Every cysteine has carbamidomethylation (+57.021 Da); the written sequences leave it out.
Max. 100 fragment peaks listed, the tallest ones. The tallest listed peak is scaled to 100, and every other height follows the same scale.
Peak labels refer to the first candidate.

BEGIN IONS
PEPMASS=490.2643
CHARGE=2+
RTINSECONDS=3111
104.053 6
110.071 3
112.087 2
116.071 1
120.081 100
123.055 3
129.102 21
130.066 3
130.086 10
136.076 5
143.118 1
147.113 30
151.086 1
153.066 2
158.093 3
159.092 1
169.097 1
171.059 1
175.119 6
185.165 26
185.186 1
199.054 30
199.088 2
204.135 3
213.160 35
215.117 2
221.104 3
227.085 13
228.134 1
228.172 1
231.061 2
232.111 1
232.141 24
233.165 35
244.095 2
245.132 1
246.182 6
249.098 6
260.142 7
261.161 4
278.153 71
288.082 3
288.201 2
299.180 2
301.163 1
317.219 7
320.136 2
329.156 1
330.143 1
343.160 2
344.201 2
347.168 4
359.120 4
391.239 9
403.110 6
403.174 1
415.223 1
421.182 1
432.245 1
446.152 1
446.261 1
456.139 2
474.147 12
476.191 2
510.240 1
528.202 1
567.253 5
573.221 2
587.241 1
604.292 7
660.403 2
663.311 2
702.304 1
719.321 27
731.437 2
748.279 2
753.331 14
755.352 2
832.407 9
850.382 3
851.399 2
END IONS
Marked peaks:
- y1, 147.113
- y2, 204.135
- y3, 317.219
- y4, 446.261
- y7, 731.437
- b2, 249.098
- b3, 320.136
- b4, 421.182
- b6, 663.311
- y1-H2O, 129.102
- y1-NH3, 130.086
- b4-H2O, 403.174
- a2, 221.104
- immonium H, 110.071
Potential peptides:
  [Gln->pyro-Glu]-QHATIEIGK - probable, 90%
Formula: C43H70N12O14 | Error: +0.6 ppm | Intensity explained: 15% | Bond coverage: 7 of 8 | Residues the ladder does not order: Q1-H2

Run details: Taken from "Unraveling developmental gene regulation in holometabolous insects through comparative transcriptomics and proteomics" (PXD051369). The sample was sourced from Bombyx mori. Conditions of this sample: material: whole animal; time: egg, freshly laid (white); stage: egg. Protease used: trypsin. MS instrument: Orbitrap Exploris 480 | fragmentation: HCD.